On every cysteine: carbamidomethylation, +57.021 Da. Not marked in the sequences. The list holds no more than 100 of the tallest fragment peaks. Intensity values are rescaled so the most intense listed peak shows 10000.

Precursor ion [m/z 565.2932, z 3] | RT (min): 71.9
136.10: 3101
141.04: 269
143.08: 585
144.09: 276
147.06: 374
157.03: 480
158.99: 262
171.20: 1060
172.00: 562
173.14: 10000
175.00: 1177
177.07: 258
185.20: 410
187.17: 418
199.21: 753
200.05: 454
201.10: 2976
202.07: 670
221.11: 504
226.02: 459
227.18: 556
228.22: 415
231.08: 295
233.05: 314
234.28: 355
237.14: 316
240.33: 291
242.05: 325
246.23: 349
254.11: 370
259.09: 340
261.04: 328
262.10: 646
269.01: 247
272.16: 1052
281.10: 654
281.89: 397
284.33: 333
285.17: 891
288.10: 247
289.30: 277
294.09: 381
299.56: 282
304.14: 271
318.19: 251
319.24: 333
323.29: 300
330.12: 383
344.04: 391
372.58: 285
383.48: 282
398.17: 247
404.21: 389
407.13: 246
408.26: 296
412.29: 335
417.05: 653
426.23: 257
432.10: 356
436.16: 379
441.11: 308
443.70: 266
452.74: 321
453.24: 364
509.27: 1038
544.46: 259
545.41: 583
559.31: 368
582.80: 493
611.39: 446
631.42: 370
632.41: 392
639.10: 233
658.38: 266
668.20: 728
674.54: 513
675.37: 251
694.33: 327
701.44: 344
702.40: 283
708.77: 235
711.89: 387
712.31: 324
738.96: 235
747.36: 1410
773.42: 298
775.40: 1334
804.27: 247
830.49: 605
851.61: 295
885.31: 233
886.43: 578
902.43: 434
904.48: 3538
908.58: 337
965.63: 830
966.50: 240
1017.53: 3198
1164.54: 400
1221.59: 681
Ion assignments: 175.00 y1 | 304.14 y2 | 545.41 y4 | 775.40 y6 | 904.48 y7 | 452.74 y7^2 | 1017.53 y8 | 509.27 y8^2 | 1164.54 y9 | 582.80 y9^2 | 1221.59 y10 | 611.39 y10^2 | 711.89 y12^2 | 747.36 y13^2 | 201.10 b2 | 272.16 b3 | 254.11 b3-18 | 171.20 b4-18^2 | 173.14 a2
Sequence: SLASNGFIETEKLER (high)
PTMs: none | Chemical formula: C73H120N20O26 | Theoretical neutral mass: 1692.8683 Da | Share of listed intensity explained: 48% | Bond coverage: 10 of 14 | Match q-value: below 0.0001 | Protein: phenylalanine--tRNA ligase (AB1Y20_001327, A0AB34KAJ1) | Organism: Prymnesium parvum

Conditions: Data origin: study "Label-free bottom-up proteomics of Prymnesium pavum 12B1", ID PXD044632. Source species: Prymnesium parvum. Sample details: strain: 12B1; material: lyophilized cell pellet; extract: tryptic peptides (urea/SDS lysate). Protease: trypsin. MS instrument: Orbitrap Fusion | fragmentation: HCD. Fragment tolerance: 0.5 m/z.